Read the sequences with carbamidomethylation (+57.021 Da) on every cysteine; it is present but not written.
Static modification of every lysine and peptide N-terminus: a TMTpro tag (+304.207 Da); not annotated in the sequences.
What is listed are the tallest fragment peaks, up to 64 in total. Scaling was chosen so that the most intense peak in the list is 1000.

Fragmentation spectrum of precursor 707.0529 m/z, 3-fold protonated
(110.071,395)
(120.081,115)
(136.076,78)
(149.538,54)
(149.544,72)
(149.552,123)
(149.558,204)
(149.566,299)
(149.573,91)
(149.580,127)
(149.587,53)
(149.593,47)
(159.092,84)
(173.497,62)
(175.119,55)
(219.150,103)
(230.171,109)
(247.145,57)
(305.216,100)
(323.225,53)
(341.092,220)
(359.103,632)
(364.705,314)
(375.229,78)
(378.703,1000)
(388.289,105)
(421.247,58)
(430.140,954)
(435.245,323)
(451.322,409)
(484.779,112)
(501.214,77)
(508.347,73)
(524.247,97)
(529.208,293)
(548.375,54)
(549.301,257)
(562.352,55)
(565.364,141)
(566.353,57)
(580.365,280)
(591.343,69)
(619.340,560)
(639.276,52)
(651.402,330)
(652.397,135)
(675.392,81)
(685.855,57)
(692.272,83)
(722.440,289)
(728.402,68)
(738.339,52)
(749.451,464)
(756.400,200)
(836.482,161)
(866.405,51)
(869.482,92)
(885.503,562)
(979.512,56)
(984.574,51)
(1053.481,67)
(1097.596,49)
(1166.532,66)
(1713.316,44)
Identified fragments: 451.322 y1 +K, 508.347 y2 +G, 565.364 y3 +G, 652.397 y4 +S, 749.451 y5 +P, 375.229 y5^2, 836.482 y6 +S, 619.340 b3 +ENA, 756.400 b4 +H, 378.703 b4^2, 869.482 b5 +I, 435.245 b5^2, 484.779 b6^2 +V, 1097.596 b7 +E, 549.301 b7^2, 685.855 b9^2 +WS, 591.343 a3, 728.402 a4, 110.071 imm. H, 159.092 imm. W, 305.216 intact tag
Putative peptide: ENAHIVEWSPSGGK
Match confidence: 0.99
Other contenders: none in contention
Modified residues: only the fixed ones | Monoisotopic mass: 2118.1355 Da | Error: +0.6 ppm | Explained intensity: 42% | Cleavages seen: 11 of 13

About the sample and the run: Sample source (organism): Mus musculus. The peptides result from digestion with trypsin. Spectra were recorded on Orbitrap Fusion using HCD fragmentation.